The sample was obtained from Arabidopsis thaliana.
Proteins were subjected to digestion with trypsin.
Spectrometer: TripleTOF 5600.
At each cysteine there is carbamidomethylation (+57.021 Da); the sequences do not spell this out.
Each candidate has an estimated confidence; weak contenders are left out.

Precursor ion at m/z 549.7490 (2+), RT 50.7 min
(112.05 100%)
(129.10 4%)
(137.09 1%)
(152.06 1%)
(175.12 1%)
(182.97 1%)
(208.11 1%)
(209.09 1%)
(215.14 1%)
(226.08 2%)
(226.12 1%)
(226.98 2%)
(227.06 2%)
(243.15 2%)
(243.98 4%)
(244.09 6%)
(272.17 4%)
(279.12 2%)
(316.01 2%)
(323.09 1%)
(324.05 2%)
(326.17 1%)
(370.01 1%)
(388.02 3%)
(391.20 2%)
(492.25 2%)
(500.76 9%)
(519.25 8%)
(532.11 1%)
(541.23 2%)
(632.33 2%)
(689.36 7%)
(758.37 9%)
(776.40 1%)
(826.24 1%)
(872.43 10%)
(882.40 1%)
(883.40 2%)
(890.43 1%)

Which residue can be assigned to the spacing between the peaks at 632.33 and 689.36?
For a gap of 57.03, the match is glycine (G), with residue mass 57.02.

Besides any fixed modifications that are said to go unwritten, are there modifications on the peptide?
Affirmative: phosphorylation on S3.

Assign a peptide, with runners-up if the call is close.
1. KNS[+79.9663]GLGASER [0.99]

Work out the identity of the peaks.
175.12: y1, 226.12: b2-NH3, 243.15: b2, 391.20: y3, 500.76: precursor-H3PO4²⁺, 519.25: y5, 541.23: precursor-NH3²⁺, 632.33: y6, 689.36: y7, 758.37: y8-H3PO4, 872.43: y9-H3PO4